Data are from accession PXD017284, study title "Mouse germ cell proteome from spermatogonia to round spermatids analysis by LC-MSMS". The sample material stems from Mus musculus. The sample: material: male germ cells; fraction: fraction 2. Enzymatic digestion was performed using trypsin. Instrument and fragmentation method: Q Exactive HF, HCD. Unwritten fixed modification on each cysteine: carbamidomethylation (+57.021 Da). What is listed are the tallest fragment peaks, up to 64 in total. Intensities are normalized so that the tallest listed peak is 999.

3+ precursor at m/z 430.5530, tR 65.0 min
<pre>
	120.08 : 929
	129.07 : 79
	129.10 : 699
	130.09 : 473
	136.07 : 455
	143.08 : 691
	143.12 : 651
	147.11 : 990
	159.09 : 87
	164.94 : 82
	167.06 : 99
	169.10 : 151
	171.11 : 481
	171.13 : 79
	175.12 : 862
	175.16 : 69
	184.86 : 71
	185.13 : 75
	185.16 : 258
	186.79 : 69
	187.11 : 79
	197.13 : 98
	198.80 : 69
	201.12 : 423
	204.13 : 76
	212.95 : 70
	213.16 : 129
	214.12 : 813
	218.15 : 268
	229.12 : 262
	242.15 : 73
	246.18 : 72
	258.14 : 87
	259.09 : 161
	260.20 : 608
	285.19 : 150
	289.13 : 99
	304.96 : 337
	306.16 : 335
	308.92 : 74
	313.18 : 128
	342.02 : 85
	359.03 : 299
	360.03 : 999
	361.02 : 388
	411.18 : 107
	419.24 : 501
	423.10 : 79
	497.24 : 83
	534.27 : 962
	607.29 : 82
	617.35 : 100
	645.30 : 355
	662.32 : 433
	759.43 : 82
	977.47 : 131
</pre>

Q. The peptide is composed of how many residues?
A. Residue count: 12.

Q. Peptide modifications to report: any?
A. Modifications to report: none.

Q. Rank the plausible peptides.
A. AAAVSDIQDLMR
Estimated probability: 99%
Close rivals: n/a

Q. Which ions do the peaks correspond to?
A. 175.12 y1, 306.16 y2, 419.24 y3, 534.27 y4, 662.32 y5, 977.47 y8, 143.08 b2, 214.12 b3, 313.18 b4, 289.13 y2-NH3, 645.30 y5-NH3, 497.24 b6-H2O, 285.19 a4, 242.15 int. AAV, 258.14 int. AVS

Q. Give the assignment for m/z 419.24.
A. The signal at m/z 419.24 corresponds to y3, namely the last 3 residues (LMR), charge 1+.

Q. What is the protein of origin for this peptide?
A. 26S proteasome non-ATPase regulatory subunit 9 (Psmd9, Q9CR00), residues 17 to 28.

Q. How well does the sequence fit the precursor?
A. From the calculated m/z, 430.5555, an error of -5.7 ppm follows.